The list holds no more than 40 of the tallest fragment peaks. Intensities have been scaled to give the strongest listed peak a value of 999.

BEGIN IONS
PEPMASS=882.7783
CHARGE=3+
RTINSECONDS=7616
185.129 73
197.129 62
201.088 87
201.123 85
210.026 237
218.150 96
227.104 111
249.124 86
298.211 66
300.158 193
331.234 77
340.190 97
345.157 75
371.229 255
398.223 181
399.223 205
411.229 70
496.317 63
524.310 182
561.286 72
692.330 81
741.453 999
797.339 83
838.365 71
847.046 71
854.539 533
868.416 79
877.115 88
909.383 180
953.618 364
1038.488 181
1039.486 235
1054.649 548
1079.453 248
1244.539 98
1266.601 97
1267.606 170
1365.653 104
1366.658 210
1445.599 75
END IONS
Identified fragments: 218.150 y2 +AK, 331.234 y3 +L, 741.453 y7, 371.229 y7^2+, 854.539 y8 +L, 953.618 y9 +V, 1054.649 y10 +T, 398.223 b3 +IFH, 561.286 b4 +Y, 692.330 b5 +M, 909.383 b7 +GC(+57.02), 1244.539 b10 +STF, 1445.599 b12 +SN, 201.123 y2-NH3, 1079.453 b9-H2O, 838.365 b14-H2O^2+, 877.115 p-NH3^3+, 185.129 IA internal, 227.104 PE internal, 249.124 TF internal, 340.190 LPE internal, 411.229 PEIA internal, 524.310 PEIAL internal
First choice: IFHYMGC(+57.02)STFSNFTVLPEIALAK
Confidence: near certain
Other contenders: -
Mods: carbamidomethylation on C7
Bonds covered: 12 of 22
Neutral mass: 2645.313 Da

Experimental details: Protein digestion was performed with trypsin. Instrument for these spectra: Q Exactive.